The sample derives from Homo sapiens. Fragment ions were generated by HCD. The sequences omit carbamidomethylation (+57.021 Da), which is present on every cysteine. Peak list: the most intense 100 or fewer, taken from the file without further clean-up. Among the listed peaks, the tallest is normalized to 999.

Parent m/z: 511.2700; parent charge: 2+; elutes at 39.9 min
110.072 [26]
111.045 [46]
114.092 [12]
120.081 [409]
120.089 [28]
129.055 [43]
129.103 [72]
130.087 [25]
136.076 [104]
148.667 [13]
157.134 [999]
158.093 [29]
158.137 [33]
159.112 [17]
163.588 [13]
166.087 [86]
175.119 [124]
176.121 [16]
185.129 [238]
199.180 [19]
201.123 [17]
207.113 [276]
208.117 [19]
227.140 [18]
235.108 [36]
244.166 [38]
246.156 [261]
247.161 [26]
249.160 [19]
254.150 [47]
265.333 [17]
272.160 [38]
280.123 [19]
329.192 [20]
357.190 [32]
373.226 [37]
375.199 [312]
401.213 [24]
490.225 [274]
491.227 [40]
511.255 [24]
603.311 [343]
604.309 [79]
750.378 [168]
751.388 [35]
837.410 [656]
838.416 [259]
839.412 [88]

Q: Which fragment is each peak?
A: 157.134 a2+; 837.410 y7+; 120.081 Imm-F; 603.311 y5+; 375.199 y3+; 207.113 internal SF-CO; 490.225 y4+; 246.156 y2+; 838.416 y7+ iso1; 185.129 b2+; 750.378 y6+; 175.119 y1+; 839.412 y7+ iso2; 604.309 y5+ iso1; 254.150 b3-H2O+; 491.227 y4+ iso1; 272.160 b3+; 244.166 a3+; 235.108 internal SF; 751.388 y6+ iso1; 158.137 a2+ iso1; 357.190 y3-H2O+; 158.093 y1-NH3+; 247.161 y2+ iso1; 208.117 internal SF-CO iso1; 201.123 internal IS; 176.121 y1+ iso1

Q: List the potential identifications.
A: AISFIDEAR
Estimated confidence: 0.99

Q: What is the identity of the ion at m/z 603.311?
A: mz=603.311; ion=y5+; description=the last 5 residues (IDEAR), charge 1+